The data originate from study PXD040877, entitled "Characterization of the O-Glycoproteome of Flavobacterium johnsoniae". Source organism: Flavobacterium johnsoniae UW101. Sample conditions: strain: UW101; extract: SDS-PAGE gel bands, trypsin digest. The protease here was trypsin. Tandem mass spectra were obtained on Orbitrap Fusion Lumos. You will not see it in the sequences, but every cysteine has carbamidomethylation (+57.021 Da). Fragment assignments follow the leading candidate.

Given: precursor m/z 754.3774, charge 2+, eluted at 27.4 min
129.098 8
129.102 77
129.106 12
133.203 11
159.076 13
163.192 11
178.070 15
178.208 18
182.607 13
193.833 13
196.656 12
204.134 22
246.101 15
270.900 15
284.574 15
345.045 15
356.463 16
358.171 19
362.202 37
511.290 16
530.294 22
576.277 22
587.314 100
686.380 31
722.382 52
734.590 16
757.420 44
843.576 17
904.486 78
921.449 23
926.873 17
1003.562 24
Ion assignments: 129.102 (y1-H2O), 159.076 (internal-GT), 204.134 (y2), 358.171 (b3), 362.202 (y4), 530.294 (y6), 587.314 (y7), 686.380 (y8), 722.382 (parent-CH4SO 2+), 757.420 (y9), 904.486 (y10), 921.449 (b8), 1003.562 (y11)
Peptide matches:
  KNDM(ox)VFAVGPAGTGK 99%
Error: -6.5 ppm
Cleavages seen: 9 of 14
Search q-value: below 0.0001
Protein's organism: Flavobacterium johnsoniae